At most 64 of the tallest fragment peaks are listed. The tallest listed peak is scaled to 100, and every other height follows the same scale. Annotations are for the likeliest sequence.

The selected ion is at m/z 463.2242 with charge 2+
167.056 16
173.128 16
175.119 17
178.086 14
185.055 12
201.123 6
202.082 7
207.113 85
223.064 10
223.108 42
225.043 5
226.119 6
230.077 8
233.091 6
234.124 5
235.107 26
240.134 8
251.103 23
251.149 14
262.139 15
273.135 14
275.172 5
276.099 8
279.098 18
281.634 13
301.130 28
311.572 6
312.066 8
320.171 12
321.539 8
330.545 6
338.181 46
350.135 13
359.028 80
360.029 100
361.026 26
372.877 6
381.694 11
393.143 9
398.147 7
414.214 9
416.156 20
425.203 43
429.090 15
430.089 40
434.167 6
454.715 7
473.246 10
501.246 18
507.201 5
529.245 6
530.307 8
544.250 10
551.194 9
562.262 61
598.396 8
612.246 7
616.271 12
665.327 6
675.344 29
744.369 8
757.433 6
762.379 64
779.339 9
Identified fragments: 762.379 y6+, 562.262 y4+, 338.181 y5++, 425.203 y3+, 223.108 a2+, 675.344 y5+, 251.103 b2+, 416.156 HYD internal, 501.246 b4+, 262.139 y2+, 281.634 y4++, 381.694 y6++, 544.250 y4-H2O+, 414.214 IHY internal, 779.339 b6+, 744.369 y6-H2O+, 454.715 p-NH3++, 529.245 IHYD internal, 233.091 b2-H2O+
ID: YSIHYDK
Confidence in the match: 99%
Competing matches: nothing close
Calculated monoisotopic mass: 924.4341 Da
Mass error: -0.3 ppm
Matched intensity: 37%
Measured neutral mass: 924.434 Da
Order not fixed by the main ion series: none

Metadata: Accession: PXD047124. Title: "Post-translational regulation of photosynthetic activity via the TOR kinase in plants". The origin of the sample is Nicotiana benthamiana. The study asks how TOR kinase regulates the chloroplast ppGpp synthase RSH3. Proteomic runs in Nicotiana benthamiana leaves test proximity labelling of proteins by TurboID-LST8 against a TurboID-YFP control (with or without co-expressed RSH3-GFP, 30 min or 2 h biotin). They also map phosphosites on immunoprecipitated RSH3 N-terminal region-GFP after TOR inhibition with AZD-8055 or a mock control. Experimental condition: material: leaf; treatment: AZD-8055 (TOR inhibitor); dose: 10 µM. Enzyme used for proteolysis: trypsin. These are HCD spectra acquired on Q Exactive.